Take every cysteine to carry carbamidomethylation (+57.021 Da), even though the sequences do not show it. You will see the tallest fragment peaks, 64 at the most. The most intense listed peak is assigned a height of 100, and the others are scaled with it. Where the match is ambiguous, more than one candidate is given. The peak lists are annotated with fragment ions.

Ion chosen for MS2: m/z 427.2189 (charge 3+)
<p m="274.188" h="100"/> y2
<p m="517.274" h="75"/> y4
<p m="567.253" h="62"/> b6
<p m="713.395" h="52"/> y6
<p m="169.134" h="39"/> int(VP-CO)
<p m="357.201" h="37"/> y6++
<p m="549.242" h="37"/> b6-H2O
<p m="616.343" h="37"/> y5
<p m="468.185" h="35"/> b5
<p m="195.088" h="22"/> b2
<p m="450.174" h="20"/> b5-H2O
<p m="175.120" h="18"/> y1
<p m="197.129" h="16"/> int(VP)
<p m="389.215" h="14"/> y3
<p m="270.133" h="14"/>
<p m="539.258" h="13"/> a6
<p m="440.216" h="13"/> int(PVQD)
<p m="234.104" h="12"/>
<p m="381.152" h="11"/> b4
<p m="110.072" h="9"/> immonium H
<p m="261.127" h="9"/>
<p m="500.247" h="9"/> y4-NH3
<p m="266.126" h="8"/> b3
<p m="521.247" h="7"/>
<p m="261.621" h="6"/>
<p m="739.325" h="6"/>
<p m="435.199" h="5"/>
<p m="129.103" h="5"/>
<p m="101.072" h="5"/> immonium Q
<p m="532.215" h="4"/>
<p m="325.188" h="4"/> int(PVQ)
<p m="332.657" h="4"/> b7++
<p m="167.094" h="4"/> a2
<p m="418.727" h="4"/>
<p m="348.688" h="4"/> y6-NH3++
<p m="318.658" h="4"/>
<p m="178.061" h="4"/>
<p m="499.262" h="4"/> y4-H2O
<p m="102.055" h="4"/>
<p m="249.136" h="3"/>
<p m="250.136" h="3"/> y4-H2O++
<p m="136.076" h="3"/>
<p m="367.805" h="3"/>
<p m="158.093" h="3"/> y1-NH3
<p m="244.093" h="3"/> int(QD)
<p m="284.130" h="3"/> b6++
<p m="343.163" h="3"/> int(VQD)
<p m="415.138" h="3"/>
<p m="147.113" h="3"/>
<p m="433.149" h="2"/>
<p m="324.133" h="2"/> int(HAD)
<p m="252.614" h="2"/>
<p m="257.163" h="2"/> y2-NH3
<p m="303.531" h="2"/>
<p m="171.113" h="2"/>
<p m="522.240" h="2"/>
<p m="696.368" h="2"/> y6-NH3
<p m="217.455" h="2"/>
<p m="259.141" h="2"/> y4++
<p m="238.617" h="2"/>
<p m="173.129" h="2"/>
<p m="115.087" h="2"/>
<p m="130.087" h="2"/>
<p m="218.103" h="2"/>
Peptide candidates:
#1 GHADSVPVQDVR (prob. 99%)
Elemental formula: C53H86N18O19
Precursor mass error: +2.5 ppm
Bond coverage: 10 of 11
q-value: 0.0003
Order not fixed by the main ion series: G1-H2

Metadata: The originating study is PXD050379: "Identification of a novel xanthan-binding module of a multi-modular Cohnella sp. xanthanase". The sample was sourced from Cohnella sp. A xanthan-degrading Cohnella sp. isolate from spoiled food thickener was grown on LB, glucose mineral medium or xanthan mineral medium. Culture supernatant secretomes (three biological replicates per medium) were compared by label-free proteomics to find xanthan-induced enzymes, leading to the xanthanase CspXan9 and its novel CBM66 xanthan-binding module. Sample details: strain: 56 VKM B-36720; genome: JAZDQE000000000; material: culture supernatant (secretome); extract: in-gel tryptic digest. The proteins underwent trypsin digestion. Instrument: Q Exactive HF; fragmentation: HCD.